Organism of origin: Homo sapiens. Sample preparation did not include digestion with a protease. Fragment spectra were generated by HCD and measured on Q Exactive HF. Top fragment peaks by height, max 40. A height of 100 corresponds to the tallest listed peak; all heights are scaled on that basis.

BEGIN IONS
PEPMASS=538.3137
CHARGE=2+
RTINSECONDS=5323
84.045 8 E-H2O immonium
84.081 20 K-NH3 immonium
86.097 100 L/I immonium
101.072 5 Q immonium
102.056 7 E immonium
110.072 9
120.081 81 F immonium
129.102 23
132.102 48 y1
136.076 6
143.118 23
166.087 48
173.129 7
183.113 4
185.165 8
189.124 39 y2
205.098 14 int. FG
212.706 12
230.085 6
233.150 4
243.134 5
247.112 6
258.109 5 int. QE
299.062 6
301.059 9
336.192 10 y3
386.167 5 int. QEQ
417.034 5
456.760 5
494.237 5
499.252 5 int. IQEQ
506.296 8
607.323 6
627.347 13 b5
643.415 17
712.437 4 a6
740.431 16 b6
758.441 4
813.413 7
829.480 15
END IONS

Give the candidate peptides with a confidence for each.
KIQEQIFGL (confidence 95%)

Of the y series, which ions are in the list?
y1, y2 and y3.

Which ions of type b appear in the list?
b5 and b6.

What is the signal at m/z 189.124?
The identity of the m/z 189.124 peak is y2: the last 2 residues (GL), charge 1+.

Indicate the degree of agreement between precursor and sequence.
The theoretical value, m/z 538.3109, yields a relative error of +5.1 ppm.